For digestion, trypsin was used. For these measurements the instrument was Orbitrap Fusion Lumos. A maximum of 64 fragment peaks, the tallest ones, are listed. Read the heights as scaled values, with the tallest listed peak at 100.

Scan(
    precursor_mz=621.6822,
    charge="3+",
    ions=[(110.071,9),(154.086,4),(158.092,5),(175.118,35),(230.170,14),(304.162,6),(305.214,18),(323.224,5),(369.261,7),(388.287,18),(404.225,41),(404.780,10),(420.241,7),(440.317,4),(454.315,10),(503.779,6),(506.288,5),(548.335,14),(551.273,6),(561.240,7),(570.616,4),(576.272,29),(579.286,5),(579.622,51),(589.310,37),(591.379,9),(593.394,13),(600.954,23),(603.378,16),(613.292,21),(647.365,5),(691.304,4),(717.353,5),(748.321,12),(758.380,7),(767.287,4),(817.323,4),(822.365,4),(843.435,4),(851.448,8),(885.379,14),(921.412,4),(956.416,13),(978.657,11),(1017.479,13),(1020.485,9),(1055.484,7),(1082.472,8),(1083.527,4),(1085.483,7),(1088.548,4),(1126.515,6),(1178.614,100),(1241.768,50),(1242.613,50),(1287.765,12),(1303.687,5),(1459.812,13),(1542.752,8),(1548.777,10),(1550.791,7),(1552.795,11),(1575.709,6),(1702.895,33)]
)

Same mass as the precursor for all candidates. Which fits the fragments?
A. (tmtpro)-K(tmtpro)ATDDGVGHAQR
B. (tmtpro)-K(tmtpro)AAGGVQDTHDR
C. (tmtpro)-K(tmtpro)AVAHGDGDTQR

Choice C ((tmtpro)-K(tmtpro)AVAHGDGDTQR). Per candidate, the matched b and y ions number 5 for A, 5 for B and 15 for C.

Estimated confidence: 99%
Fragment assignments: 110.071 is imm H, 158.092 is y(1)-NH3, 175.118 is y(1), 305.214 is cleaved tag, 369.261 is b(1) 2+, 404.225 is y(3), 404.780 is b(2) 2+, 454.315 is b(3) 2+, 576.272 is y(5), 691.304 is y(6), 748.321 is y(7), 885.379 is y(8), 956.416 is y(9), 978.657 is b(4), 1055.484 is y(10), 1126.515 is y(11), 1287.765 is b(7), 1459.812 is b(9)